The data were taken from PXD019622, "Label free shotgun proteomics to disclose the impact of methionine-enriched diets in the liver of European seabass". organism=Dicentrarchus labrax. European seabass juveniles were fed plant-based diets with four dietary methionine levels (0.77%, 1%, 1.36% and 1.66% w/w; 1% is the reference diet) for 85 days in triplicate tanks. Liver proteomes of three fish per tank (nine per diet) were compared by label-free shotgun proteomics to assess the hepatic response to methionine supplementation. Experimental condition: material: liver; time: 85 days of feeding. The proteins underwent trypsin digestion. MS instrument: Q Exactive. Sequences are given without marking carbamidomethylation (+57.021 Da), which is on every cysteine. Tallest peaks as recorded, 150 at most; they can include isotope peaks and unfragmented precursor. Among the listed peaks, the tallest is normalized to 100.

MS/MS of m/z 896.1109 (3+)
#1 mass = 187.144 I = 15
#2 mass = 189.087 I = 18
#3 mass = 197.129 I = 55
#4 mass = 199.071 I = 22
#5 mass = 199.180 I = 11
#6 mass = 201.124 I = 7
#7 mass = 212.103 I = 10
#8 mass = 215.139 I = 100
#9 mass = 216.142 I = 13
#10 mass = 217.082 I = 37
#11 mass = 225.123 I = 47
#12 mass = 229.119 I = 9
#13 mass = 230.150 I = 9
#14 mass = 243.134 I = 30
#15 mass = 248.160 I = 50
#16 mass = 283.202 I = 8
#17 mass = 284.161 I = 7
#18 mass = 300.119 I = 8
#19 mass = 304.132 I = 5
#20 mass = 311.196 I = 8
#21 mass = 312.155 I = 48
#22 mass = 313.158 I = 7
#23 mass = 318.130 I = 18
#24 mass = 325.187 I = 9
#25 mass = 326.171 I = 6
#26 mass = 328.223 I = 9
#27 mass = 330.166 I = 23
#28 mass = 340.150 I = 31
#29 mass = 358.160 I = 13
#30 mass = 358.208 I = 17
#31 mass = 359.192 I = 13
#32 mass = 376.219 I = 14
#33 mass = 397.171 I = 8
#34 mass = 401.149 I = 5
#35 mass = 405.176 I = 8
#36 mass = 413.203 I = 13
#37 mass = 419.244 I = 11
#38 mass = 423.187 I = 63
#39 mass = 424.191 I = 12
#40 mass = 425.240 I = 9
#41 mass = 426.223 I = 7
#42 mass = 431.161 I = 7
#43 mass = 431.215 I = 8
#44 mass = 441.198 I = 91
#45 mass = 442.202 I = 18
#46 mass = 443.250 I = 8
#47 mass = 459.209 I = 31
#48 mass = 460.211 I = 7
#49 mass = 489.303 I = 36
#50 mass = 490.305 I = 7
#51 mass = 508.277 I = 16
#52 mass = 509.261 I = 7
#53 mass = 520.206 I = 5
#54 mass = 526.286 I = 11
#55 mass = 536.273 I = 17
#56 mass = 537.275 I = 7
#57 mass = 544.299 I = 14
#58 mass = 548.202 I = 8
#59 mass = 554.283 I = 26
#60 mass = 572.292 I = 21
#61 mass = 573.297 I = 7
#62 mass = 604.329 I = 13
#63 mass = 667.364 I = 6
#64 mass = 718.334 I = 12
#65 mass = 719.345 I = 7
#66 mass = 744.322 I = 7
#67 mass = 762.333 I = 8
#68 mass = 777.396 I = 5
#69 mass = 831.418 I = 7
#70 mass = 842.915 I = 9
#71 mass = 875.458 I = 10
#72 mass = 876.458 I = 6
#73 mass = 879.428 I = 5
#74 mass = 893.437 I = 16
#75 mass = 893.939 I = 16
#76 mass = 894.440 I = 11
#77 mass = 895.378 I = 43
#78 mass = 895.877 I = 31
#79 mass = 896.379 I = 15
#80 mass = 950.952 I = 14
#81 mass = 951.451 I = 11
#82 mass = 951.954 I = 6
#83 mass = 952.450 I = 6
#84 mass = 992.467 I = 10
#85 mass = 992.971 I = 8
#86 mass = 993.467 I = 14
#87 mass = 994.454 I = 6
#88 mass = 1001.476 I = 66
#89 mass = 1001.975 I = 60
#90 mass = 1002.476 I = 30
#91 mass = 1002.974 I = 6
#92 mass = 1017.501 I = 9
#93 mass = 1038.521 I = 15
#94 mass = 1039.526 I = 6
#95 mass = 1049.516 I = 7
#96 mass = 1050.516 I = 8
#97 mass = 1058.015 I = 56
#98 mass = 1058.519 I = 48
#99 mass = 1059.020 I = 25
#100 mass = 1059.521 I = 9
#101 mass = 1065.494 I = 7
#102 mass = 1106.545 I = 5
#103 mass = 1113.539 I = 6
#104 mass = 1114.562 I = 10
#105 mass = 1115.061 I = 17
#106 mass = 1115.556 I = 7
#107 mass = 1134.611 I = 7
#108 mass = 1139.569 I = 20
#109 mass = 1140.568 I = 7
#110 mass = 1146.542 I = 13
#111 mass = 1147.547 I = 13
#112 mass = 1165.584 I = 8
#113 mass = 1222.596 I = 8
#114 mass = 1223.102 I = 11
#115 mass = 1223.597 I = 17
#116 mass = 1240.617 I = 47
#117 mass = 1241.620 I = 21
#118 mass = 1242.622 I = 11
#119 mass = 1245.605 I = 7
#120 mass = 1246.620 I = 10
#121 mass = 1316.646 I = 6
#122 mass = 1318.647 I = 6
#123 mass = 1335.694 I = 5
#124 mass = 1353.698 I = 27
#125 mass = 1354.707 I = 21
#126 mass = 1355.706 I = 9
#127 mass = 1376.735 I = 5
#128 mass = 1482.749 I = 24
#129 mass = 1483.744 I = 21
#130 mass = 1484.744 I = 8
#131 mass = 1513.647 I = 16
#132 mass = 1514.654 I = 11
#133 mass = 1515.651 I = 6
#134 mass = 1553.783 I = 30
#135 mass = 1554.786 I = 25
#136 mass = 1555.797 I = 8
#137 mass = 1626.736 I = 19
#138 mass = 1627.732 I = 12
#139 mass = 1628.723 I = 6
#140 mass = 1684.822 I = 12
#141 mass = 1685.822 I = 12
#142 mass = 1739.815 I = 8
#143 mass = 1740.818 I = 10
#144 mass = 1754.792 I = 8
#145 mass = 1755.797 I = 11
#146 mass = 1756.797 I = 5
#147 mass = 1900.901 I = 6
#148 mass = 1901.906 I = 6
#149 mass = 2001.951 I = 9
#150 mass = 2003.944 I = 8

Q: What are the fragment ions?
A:
- y2 +TK, 248.160
- y3 +Q, 376.219
- y4 +I, 489.303
- y5 +D, 604.329
- y7 +RD, 875.458
- y8 +Y, 1038.521
- y9 +T, 1139.569
- y10 +T, 1240.617
- y11 +L, 1353.698
- y12 +E, 1482.749
- y13 +A, 1553.783
- y13(2+), 777.396
- y14 +M, 1684.822
- y14(2+), 842.915
- y15(2+) +T, 893.437
- y16 +D, 1900.901
- y16(2+), 950.952
- y17 +T, 2001.951
- y17(2+), 1001.476
- y18(2+) +I, 1058.015
- y19(2+) +L, 1114.562
- y21(2+) +DT, 1222.596
- b2 +EL, 243.134
- b3 +D, 358.160
- b4 +T, 459.209
- b5 +L, 572.292
- y2-18, 230.150
- y3-18, 358.208
- y3-17, 359.192
- y11-18, 1335.694
- y17-18(2+), 992.467
- b2-18, 225.123
- b3-18, 340.150
- b4-18, 441.198
- b5-18, 554.283
- b6-18, 667.364
- a2, 215.139
- a3, 330.166
- a4, 431.215
- a5, 544.299
- internal-DT-28, 189.087
- internal-DT-18, 199.071
- internal-LD-28, 201.124
- internal-DT, 217.082
- internal-LD, 229.119
- internal-TDT-18, 300.119
- internal-TMA, 304.132
- internal-TDT, 318.130
- internal-TLI, 328.223
- internal-LDTL, 443.250
- a2 13C, 216.142
- b4-18 13C, 442.202
- b4 13C, 460.211
- y4 13C, 490.305
- b5 13C, 573.297
- y7 13C, 876.458
- y15(2+) 13C, 893.939
- y15(2+) 13C2, 894.440
- y16(2+) 13C, 951.451
- y16(2+) 13C2, 951.954
- y16(2+) 13C3, 952.450
- y17-18(2+) 13C, 992.971
- y17-18(2+) 13C2, 993.467
- y17(2+) 13C, 1001.975
- y17(2+) 13C2, 1002.476
- y17(2+) 13C3, 1002.974
- y8 13C, 1039.526
- y18(2+) 13C, 1058.519
- y18(2+) 13C2, 1059.020
- y18(2+) 13C3, 1059.521
- y19(2+) 13C, 1115.061
- y19(2+) 13C2, 1115.556
- y9 13C, 1140.568
- y21(2+) 13C, 1223.102
- y21(2+) 13C2, 1223.597
- y10 13C, 1241.620
- y10 13C2, 1242.622
- y11 13C, 1354.707
- y11 13C2, 1355.706
- y12 13C, 1483.744
- y12 13C2, 1484.744
- y13 13C, 1554.786
- y13 13C2, 1555.797
- y14 13C, 1685.822
- y16 13C, 1901.906

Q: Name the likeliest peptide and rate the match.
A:
  ELDTLITDTMAELTTYRDDIQTK (prob. 99%)

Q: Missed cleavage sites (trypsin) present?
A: The chain stayed uncut after R17, which makes 1.

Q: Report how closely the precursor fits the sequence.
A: The calculated m/z comes out at 896.1091, for an error of +2.0 ppm.